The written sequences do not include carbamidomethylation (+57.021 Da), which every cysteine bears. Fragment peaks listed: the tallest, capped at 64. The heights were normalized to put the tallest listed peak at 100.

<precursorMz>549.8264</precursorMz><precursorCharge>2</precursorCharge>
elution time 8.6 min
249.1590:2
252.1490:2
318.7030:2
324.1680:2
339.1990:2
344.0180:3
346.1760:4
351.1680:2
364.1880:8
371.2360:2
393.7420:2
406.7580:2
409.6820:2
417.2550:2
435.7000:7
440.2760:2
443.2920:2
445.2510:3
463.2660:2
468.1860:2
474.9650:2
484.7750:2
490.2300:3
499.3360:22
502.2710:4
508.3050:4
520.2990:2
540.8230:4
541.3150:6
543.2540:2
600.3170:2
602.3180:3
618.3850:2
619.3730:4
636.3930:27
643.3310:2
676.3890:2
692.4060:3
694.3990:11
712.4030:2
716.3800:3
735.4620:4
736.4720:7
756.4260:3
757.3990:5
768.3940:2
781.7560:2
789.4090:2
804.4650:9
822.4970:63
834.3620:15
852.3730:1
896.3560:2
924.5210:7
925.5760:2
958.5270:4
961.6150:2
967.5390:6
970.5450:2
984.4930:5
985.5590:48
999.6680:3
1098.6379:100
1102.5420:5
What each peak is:
y4 499.3360
y5 636.3930
y5++ 318.7030
y6 735.4620
y7 822.4970
y8 985.5590
b3 364.1880
b5 600.3170
b6 756.4260
y5-NH3 619.3730
y8-H2O 967.5390
y8-NH3++ 484.7750
b3-H2O 346.1760
b4-H2O 445.2510
a2 249.1590
p-H2O++ 540.8230
p-NH3++ 541.3150
p 1098.6379
int. SVH 324.1680
First choice: LYSVHRPVK [almost certain]
Formula: C51H83N15O12
Monoisotopic mass: 1097.6346 Da
Explained intensity: 67%
Backbone bonds with an ion: 6 of 8
Source protein: Microfibrillar-associated protein 5 (MFAP5, Q13361)
Position in protein: 94-102
Measured neutral mass: 1097.638 Da
Residues the ladder does not order: P7-K9

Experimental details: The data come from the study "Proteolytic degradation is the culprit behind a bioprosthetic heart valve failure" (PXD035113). Organism(s): Homo sapiens. The protease here was trypsin. What were the spectra measured on? maXis.